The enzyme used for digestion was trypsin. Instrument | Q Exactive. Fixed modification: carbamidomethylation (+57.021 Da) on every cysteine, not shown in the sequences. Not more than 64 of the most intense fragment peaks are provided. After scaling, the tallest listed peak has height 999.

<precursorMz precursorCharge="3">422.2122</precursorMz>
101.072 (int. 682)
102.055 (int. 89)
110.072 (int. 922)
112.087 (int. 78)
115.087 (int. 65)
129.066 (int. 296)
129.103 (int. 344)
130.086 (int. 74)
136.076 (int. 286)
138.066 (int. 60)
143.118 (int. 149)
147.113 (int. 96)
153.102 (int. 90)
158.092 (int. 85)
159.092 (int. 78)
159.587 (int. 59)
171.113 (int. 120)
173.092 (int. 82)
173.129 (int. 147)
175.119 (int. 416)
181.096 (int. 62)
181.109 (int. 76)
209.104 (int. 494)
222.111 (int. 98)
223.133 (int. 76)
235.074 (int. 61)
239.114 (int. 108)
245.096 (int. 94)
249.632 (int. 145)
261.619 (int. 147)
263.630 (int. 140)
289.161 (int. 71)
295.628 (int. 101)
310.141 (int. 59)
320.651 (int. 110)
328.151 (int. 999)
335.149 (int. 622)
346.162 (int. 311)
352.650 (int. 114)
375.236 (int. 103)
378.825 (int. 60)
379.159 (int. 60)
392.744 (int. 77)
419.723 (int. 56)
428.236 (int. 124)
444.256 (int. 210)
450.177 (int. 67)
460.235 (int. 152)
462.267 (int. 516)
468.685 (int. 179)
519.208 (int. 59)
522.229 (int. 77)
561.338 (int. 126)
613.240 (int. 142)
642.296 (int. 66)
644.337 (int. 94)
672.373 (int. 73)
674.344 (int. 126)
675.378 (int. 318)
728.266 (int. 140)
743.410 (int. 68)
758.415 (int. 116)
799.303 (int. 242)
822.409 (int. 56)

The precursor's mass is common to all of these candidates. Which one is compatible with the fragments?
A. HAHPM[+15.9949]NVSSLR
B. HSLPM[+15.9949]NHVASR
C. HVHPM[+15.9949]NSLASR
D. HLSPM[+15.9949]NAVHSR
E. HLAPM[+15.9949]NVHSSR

Answer: A
Totals of matched b and y ions: 12 for A, 1 for B, 1 for C, 1 for D and 1 for E.

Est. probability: 0.99
Interpreted peaks: [(175.119, "y1"), (375.236, "y3"), (462.267, "y4"), (561.338, "y5"), (675.378, "y6"), (822.409, "y7"), (460.235, "y8 2+"), (209.104, "b2"), (346.162, "b3"), (222.111, "b4 2+"), (295.628, "b5 2+"), (352.650, "b6 2+"), (158.092, "y1-NH3"), (444.256, "y4-H2O"), (758.415, "y7-CH4SO"), (428.236, "y8-CH4SO 2+"), (328.151, "b3-H2O"), (181.109, "a2"), (245.096, "int(PM[+15.9949])"), (110.072, "immonium H"), (112.087, "immonium R-NH3")]